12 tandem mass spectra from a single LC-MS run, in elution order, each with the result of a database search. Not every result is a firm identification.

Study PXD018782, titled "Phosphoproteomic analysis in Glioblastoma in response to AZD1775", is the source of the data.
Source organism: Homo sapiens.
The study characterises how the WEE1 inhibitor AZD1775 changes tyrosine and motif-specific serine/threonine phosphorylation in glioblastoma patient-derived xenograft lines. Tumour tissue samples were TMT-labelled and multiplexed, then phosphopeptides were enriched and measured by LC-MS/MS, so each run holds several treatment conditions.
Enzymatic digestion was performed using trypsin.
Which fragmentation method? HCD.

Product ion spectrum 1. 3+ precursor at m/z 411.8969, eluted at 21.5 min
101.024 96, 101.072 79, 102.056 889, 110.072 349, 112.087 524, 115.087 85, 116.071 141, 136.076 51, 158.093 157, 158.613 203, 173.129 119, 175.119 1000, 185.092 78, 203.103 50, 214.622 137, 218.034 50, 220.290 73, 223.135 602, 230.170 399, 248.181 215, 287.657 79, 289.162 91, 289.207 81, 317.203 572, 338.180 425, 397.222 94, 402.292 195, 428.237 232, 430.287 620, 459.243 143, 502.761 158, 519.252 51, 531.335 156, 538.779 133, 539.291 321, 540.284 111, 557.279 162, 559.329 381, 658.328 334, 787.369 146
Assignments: 102.06 -> Imm-E, 112.09 -> Imm-R-NH3, 158.09 -> y1-NH3+, 175.12 -> y1+, 214.62 -> y3-NH3++, 223.14 -> y3++, 230.17 -> tag ion, 287.66 -> y4++, 289.21 -> a1+, 317.20 -> b1+, 338.18 -> y5++, 402.29 -> a2+, 428.24 -> y3-NH3+, 430.29 -> b2+, 459.24 -> y7++, 531.34 -> a3+, 557.28 -> y4-NH3+, 559.33 -> b3+, 658.33 -> y5-NH3+, 787.37 -> y6-NH3+
Possible sequences:
- [TMT6plex]-SLETENRR: 0.99

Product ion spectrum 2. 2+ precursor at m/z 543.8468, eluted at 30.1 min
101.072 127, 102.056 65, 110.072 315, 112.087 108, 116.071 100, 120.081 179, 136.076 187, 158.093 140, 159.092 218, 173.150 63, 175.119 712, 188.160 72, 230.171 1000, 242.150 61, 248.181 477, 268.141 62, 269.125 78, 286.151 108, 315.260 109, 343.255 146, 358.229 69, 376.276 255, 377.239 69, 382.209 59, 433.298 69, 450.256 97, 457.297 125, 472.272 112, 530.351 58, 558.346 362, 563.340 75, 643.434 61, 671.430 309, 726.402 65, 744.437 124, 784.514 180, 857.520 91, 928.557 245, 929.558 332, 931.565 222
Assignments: 101.07 -> Imm-Q, 112.09 -> Imm-R-NH3, 158.09 -> y1-NH3+, 175.12 -> y1+, 230.17 -> tag ion, 286.15 -> y2-NH3+, 315.26 -> a1+, 343.26 -> b1+, 457.30 -> b2+, 530.35 -> a3+, 558.35 -> b3+, 643.43 -> a4+, 671.43 -> b4+, 744.44 -> y6+, 784.51 -> b5+
Possible sequences:
- [TMT6plex]-LNTLLQR: 0.98

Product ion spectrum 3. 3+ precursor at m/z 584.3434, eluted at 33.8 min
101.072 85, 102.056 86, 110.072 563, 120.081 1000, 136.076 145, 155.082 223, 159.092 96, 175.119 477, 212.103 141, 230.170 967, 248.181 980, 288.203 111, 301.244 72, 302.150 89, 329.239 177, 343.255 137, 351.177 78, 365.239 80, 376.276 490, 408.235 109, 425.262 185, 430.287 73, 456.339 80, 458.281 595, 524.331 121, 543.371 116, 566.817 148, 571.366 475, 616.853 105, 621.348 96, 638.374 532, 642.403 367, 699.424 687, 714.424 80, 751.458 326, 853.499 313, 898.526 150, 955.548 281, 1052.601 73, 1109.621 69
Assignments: 102.06 -> Imm-E, 110.07 -> Imm-H, 120.08 -> Imm-F, 155.08 -> internal GP, 175.12 -> y1+, 212.10 -> internal GPG, 230.17 -> tag ion, 288.20 -> y2+, 301.24 -> a1+, 302.15 -> internal PGF, 329.24 -> b1+, 351.18 -> internal NVH, 408.24 -> y3-NH3+, 425.26 -> y3+, 430.29 -> a2+, 458.28 -> b2+, 524.33 -> y4+, 543.37 -> a3+, 571.37 -> b3+, 621.35 -> y5-NH3+, 638.37 -> y5+, 642.40 -> b4+, 699.42 -> b5+, 751.46 -> y6+, 853.50 -> b7+, 898.53 -> y7+, 955.55 -> y8+, 1052.60 -> y9+, 1109.62 -> y10+
Possible sequences:
- [TMT6plex]-VEIAGPGFINVHLR: 0.99

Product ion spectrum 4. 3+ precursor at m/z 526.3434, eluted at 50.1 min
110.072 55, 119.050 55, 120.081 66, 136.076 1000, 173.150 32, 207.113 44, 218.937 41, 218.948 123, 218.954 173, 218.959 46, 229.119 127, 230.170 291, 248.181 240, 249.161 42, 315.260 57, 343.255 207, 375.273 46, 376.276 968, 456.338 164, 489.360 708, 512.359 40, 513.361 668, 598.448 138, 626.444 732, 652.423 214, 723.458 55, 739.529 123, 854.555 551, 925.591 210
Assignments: 136.08 -> Imm-Y, 229.12 -> internal LD, 230.17 -> tag ion, 315.26 -> a1+, 343.26 -> b1+, 376.28 -> y1+, 456.34 -> b2+, 489.36 -> y2+, 513.36 -> b3+, 598.45 -> a4+, 626.44 -> b4+, 652.42 -> y3+, 723.46 -> y4+, 739.53 -> b5+, 854.56 -> b6+, 925.59 -> b7+
Possible sequences:
- [TMT6plex]-ILGLLDAYLK[TMT6plex]: 0.99

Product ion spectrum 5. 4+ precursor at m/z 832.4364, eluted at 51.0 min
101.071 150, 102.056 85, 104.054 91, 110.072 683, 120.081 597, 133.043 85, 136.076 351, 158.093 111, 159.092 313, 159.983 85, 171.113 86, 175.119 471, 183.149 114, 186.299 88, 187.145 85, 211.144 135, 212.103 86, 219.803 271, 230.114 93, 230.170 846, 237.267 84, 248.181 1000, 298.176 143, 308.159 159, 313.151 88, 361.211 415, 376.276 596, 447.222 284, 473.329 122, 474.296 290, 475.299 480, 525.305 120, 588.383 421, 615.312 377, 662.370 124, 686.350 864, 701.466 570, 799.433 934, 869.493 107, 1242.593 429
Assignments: 101.07 -> Imm-Q, 102.06 -> Imm-E, 133.04 -> Imm-C(cam), 136.08 -> Imm-Y, 158.09 -> y1-NH3+, 175.12 -> y1+, 230.17 -> tag ion, 298.18 -> internal PLS, 447.22 -> b2+, 525.31 -> internal PLSNL, 615.31 -> b4+, 686.35 -> b5+, 799.43 -> b6+, 1242.59 -> y11+
Possible sequences:
- [TMT6plex]-GC[Carbamidomethyl]PAALPLSNLYETLGVVGSTTTQLYTDR: 0.60

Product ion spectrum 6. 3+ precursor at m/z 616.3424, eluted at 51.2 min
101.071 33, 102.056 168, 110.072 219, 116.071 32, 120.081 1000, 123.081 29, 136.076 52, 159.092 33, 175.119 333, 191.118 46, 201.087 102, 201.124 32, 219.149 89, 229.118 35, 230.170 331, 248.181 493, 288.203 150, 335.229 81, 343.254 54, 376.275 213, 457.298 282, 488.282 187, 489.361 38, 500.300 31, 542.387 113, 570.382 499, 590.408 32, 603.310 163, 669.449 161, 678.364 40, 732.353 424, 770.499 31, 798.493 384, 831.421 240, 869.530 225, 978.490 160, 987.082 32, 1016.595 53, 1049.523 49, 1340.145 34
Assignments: 102.06 -> Imm-E, 120.08 -> Imm-F, 175.12 -> y1+, 201.09 -> internal EA, 201.12 -> internal VE-CO, 229.12 -> internal VE, 230.17 -> tag ion, 288.20 -> y2+, 343.25 -> b1+, 457.30 -> b2+, 488.28 -> y4+, 542.39 -> a3+, 570.38 -> b3+, 603.31 -> y5+, 669.45 -> b4+, 732.35 -> y6+, 770.50 -> a5+, 798.49 -> b5+, 831.42 -> y7+, 869.53 -> b6+, 978.49 -> y8+, 1016.60 -> b7+, 1049.52 -> y9+
Possible sequences:
- [TMT6plex]-LNLVEAFVEDAELR: 0.99

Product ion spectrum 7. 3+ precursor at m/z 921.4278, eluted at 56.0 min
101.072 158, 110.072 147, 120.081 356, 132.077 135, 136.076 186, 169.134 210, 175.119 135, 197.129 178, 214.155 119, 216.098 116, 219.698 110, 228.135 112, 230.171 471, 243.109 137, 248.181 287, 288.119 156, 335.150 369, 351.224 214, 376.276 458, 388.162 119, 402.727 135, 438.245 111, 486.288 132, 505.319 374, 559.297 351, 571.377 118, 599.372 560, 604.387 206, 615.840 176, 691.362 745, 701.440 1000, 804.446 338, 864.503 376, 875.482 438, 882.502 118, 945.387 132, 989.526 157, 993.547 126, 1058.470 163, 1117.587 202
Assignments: 101.07 -> Imm-Q, 120.08 -> Imm-F, 175.12 -> y1+, 230.17 -> tag ion, 335.15 -> y2+, 486.29 -> b3+, 571.38 -> a4+, 599.37 -> b4+, 882.50 -> b6+, 945.39 -> y7+, 1058.47 -> y8+
Possible sequences:
- [TMT6plex]-AQGLPWSC[Carbamidomethyl]TMEDVLNFFSDC[Carbamidomethyl]R: 0.90

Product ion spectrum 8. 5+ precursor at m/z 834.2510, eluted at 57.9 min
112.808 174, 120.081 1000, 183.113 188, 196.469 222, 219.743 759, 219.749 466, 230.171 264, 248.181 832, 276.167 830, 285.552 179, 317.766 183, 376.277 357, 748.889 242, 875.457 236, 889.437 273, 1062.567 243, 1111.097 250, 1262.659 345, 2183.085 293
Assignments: 120.08 -> Imm-F, 230.17 -> tag ion, 276.17 -> y2+, 748.89 -> b11++, 889.44 -> y8+, 1111.10 -> b18++, 1262.66 -> b9+
Possible sequences:
- [TMT6plex]-FEAPEALFQPHLINVEGVGVAELLFNTIQAADIDTR: 0.60

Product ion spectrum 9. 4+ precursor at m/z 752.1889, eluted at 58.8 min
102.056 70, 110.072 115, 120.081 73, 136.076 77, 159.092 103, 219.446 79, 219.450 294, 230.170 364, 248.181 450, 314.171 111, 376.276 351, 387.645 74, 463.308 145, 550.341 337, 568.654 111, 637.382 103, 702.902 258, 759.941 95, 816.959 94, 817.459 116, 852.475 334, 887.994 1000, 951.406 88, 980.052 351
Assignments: 102.06 -> Imm-E, 120.08 -> Imm-F, 230.17 -> tag ion, 314.17 -> internal AEI, 376.28 -> y1+, 463.31 -> y2+, 550.34 -> y3+, 637.38 -> b7++, 702.90 -> b8++, 816.96 -> b10++, 817.46 -> b10++ iso1, 852.48 -> b11++, 887.99 -> b12++, 980.05 -> b14++
Possible sequences:
- [TMT6plex]-VFPDK[TMT6plex]EVMLDAALALAAEISSK[TMT6plex]: 0.90

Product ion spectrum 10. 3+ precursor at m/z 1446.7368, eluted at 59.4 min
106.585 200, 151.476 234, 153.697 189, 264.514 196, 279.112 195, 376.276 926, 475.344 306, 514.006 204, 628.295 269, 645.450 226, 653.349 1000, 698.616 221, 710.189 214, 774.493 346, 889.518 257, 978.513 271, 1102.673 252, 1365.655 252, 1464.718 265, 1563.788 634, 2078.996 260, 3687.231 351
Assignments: 376.28 -> y1+, 475.34 -> y2+, 628.30 -> internal PSDTNI, 645.45 -> y4+, 653.35 -> b3+, 774.49 -> y5+, 889.52 -> y6+, 978.51 -> b6+, 1365.66 -> b10+, 1464.72 -> b11+, 1563.79 -> b12+
Possible sequences:
- [TMT6plex]-EFFPLDESGNVVPSDTNILDTWAAMEELVDEGLVK[TMT6plex]: 0.90

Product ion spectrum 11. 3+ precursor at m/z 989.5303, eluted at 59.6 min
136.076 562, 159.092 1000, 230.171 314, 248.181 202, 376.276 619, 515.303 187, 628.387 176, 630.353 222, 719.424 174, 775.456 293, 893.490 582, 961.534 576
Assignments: 159.09 -> Imm-W, 230.17 -> tag ion, 376.28 -> y1+, 515.30 -> b3+, 628.39 -> b4+, 719.42 -> y5+, 775.46 -> b5+, 893.49 -> y7+, 961.53 -> b6+
Possible sequences:
- [TMT6plex]-DLGIFWLNAAETWVDISSNTAGK[TMT6plex]: 0.90

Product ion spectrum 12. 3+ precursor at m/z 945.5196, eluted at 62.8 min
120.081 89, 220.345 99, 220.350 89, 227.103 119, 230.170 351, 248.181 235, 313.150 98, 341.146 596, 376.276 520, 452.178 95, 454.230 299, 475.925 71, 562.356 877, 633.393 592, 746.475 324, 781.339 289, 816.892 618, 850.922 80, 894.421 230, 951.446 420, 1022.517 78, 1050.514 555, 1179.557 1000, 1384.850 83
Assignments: 120.08 -> Imm-F, 227.10 -> internal EP, 230.17 -> tag ion, 341.15 -> internal PEN, 376.28 -> y1+, 454.23 -> internal PENI, 562.36 -> y2+, 633.39 -> y3+, 746.48 -> y4+, 781.34 -> b4+, 894.42 -> b5+, 951.45 -> b6+, 1022.52 -> a7+, 1050.51 -> b7+, 1179.56 -> b8+
Possible sequences:
- [TMT6plex]-FC[Carbamidomethyl]EDIGVEPENIIMLVLAWK[TMT6plex]: 0.90